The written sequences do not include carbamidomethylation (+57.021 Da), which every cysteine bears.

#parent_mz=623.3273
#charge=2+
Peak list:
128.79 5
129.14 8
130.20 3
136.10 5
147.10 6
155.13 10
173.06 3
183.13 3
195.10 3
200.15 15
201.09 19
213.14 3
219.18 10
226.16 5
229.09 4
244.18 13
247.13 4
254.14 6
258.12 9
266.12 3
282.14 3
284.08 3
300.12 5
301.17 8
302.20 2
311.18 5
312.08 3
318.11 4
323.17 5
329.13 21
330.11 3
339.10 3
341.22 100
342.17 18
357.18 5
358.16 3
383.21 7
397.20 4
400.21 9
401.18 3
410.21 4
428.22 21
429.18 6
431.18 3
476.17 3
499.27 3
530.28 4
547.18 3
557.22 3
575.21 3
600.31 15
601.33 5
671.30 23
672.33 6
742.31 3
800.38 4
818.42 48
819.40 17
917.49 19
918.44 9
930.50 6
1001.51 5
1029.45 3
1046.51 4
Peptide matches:
* AGAEVFATASPPK, 0.99
Modifications: none
Share of listed intensity explained: 64%
Bond coverage: 9 of 12
Protein: Beta-ketoacyl synthase (Tery_3819, Q10Y11)
Protein's organism: Trichodesmium erythraeum
Observed mass: 1244.640 Da
Explained peaks: 147.10 is y1, 200.15 is b3, 226.16 is y2-H2O, 244.18 is y2, 301.17 is a4, 311.18 is b4-H2O, 323.17 is y3-H2O, 329.13 is b4, 341.22 is y3, 400.21 is a5, 428.22 is b5 or y4, 499.27 is y5, 557.22 is b6-H2O, 575.21 is b6, 600.31 is y6, 601.33 is y6 M+1, 671.30 is y7, 672.33 is y7 M+1, 818.42 is y8, 819.40 is y8 M+1, 917.49 is y9, 918.44 is y9 M+1, 1029.45 is y10-NH3, 1046.51 is y10

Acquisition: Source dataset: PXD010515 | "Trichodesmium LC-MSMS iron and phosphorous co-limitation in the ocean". Sample origin: Trichodesmium erythraeum IMS101. Sample details: strain: IMS101. Enzymatic digestion was performed using trypsin. Acquisition instrument: Orbitrap Fusion. MS2 resolution: low (0.5 m/z tolerance).